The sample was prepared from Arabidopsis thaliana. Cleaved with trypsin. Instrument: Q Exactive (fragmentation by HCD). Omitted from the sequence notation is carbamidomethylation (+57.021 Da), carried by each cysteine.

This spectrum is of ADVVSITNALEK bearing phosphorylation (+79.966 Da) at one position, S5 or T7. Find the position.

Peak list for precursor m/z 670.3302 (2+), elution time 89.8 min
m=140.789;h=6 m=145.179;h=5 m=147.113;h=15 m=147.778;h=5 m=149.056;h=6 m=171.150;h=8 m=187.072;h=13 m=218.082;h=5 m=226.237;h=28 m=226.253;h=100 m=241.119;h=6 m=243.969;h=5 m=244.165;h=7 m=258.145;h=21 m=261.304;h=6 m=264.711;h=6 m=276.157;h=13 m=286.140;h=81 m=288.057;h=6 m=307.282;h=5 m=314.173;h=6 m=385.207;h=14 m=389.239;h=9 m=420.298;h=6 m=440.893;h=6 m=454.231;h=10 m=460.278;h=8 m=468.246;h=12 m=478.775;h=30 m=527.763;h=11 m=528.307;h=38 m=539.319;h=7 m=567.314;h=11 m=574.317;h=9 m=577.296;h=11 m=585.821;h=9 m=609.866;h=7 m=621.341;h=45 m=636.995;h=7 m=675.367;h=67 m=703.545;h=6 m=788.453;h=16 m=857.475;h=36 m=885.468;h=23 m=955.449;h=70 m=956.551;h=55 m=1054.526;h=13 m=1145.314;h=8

Ion(s) y6 at 675.367 and y7 at 788.453: match for S5, no match for T7. The peptide is ADVVS[+79.9663]ITNALEK; the site is S5.

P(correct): 99%
Peak labels: 147.113 [y1]; 187.072 [b2]; 258.145 [a3]; 276.157 [y2]; 286.140 [b3]; 314.173 [int(DVV)]; 385.207 [b4]; 389.239 [y3]; 454.231 [b5-H3PO4]; 460.278 [y4]; 478.775 [y9-H3PO4++]; 527.763 [y9++]; 528.307 [y10-H3PO4++]; 567.314 [b6-H3PO4]; 574.317 [y5]; 577.296 [y10++]; 585.821 [y11-H3PO4++]; 621.341 [parent-H3PO4++]; 675.367 [y6]; 788.453 [y7]; 857.475 [y8-H3PO4]; 955.449 [y8]; 956.551 [y9-H3PO4]; 1054.526 [y9]